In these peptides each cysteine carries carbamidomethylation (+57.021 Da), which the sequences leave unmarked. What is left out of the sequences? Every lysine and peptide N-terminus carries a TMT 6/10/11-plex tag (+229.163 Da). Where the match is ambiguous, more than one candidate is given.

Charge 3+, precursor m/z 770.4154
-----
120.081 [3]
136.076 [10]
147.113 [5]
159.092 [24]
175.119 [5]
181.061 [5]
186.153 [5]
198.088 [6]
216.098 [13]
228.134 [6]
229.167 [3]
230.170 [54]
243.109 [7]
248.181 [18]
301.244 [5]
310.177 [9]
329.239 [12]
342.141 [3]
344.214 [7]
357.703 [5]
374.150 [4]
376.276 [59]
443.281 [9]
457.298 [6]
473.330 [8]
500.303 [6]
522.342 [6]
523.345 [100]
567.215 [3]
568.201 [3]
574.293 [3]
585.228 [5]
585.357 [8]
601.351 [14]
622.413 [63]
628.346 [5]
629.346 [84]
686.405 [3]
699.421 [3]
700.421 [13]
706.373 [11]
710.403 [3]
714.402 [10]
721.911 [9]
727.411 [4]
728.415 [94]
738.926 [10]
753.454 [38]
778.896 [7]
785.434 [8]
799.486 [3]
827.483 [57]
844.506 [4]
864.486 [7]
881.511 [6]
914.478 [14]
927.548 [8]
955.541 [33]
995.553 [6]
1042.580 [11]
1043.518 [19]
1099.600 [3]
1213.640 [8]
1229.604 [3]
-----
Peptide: VNGEVVQSGNTNQMVFK
Conf.: 99%
Monoisotopic mass: 2308.2251 Da
Intensity explained: 75%
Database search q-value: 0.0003
Species: Homo sapiens
Precursor neutral mass: 2308.224 Da
Residues whose order the peaks leave open: none
Ion assignments: 523.345 y2 | 728.415 b5 | 629.346 b4 | 622.413 y3 | 376.276 y1 | 827.483 b6 | 230.170 cleaved tag | 753.454 y4 | 955.541 b7 | 601.351 a4 | 216.098 internal QS | 700.421 a5 | 329.239 b1 | 1042.580 b8 | 443.281 b2 | 1213.640 b10 | 927.548 a7 | 243.109 internal NQ | 864.486 y5-NH3 | 995.553 y6 | 500.303 b3 | 228.134 internal VQ | 881.511 y5 | 198.088 internal QS-H2O | 301.244 a1 | 374.150 internal NQM | 120.081 immonium F | 799.486 a6 | 710.403 b5-H2O | 1099.600 b9

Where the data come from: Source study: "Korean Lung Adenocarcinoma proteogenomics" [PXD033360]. The sample analysed here came from Homo sapiens. Conditions of this sample: material: lung tissue; clinical group: never-smoker lung adenocarcinoma without EGFR or ALK alteration; extract: tryptic peptides, high-pH reversed-phase fraction, global proteome; fraction: 23. Proteins were digested with trypsin. Instrument and fragmentation method: Q Exactive, HCD.